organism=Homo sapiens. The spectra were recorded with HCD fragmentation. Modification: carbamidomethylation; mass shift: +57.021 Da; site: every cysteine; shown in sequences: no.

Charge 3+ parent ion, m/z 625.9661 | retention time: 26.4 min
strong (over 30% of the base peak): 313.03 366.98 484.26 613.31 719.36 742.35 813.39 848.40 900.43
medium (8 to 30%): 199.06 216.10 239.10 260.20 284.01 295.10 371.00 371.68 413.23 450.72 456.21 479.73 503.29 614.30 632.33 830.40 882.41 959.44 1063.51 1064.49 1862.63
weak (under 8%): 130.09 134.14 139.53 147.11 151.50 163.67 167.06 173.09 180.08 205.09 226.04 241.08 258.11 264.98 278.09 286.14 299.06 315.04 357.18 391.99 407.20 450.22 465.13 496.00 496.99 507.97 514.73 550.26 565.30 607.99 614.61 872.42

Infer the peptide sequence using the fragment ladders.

With m/z 625.9661 and charge 3+, the precursor has a neutral mass of 1874.876 Da.

y ladder as read from the C-terminus, with water plus a proton (19.018) as the base:
y1 147.11: +128.09 = K
y2 260.20: +113.09 = L/I
y4 503.29: +243.09 = perhaps D + Q, or E + N, or G + W (order unknown)
y5 632.33: +129.04 = E
y6 719.36: +87.03 = S
y7 848.40: +129.04 = E
y9 1063.51: +215.11 = perhaps K + S, or N + T, or Q + S (order unknown)
Beyond the last y ion, up to the whole peptide (MH+): 812.37 = an unassigned stretch

b ladder (N-terminus first), start = proton (1.007):
b 413.23: +412.22 = an unassigned stretch
b 484.26: +71.03 = A
b 613.31: +129.05 = E
b 742.35: +129.04 = E
b 813.39: +71.04 = A
b 900.43: +87.04 = S

b 900.43 plus y 848.40 differs from the neutral mass plus two protons by 128.06 = Q

So far the sequence reads [gap 412.22]AEEASQESE[gap 243.09]LK, with masses in place of the unread parts. Any L could be I.

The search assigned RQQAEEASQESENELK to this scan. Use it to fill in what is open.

412.22 = RQQ (calculated 412.218)
243.09 = NE (calculated 243.086)
Its calculated mass is 1874.861 Da, and the precursor gives 1874.876.

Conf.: almost certain, 99%
Annotated peaks: 147.11 y1, 260.20 y2, 503.29 y4, 632.33 y5, 719.36 y6, 848.40 y7, 1063.51 y9, 413.23 b3, 484.26 b4, 613.31 b5, 742.35 b6, 371.68 b6^2, 813.39 b7, 407.20 b7^2, 900.43 b8, 450.72 b8^2, 130.09 y1-NH3, 830.40 y7-H2O, 959.44 y8-NH3, 479.73 y8-H2O^2, 882.41 b8-H2O, 216.10 internal-SQ, 258.11 internal-QE, 357.18 internal-NEL